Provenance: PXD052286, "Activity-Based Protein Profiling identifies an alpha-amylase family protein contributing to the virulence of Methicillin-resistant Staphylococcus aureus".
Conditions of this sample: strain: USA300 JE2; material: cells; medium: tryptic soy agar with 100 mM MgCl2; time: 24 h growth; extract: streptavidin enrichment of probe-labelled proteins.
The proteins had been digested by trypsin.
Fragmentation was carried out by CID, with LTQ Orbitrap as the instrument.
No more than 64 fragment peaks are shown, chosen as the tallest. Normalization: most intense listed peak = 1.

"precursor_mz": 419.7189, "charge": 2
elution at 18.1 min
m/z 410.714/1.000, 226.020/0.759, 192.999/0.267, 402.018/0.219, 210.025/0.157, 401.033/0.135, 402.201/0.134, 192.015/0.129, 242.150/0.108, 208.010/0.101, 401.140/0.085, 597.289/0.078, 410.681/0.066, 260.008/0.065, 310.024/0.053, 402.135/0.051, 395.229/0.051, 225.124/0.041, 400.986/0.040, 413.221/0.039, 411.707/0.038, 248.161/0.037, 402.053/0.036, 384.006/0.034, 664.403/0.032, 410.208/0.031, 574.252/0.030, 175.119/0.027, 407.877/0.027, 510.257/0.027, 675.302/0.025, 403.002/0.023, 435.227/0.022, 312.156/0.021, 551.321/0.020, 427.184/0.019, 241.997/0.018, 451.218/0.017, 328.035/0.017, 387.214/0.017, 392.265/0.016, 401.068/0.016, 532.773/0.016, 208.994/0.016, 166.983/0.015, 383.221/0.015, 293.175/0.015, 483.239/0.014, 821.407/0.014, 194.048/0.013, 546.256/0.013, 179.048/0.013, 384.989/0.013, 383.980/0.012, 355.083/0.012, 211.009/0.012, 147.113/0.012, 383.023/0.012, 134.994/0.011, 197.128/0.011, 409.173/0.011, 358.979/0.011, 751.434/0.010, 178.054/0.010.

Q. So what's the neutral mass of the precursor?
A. Result 837.423 Da; calc: (m/z − 1.00728) × 2.

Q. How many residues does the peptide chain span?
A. 7 residues in total.

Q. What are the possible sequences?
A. {"QLSDFTK": "confident"}

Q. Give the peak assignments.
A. y1 = 147.113; b2-NH3 = 225.124; b2 = 242.150; y2 = 248.161; b3-NH3 = 312.156; y3 = 395.229; precursor-H2O(2+) = 410.714; b4-NH3 = 427.184; y4 = 510.257; b5-NH3 = 574.252; y5 = 597.289; b6-NH3 = 675.302

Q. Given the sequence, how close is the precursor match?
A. The calculated value is m/z 419.7189, and the resulting error is 0.0 ppm.

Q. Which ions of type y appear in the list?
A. y1, y2, y3, y4 and y5.

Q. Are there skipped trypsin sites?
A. Missed sites: 0.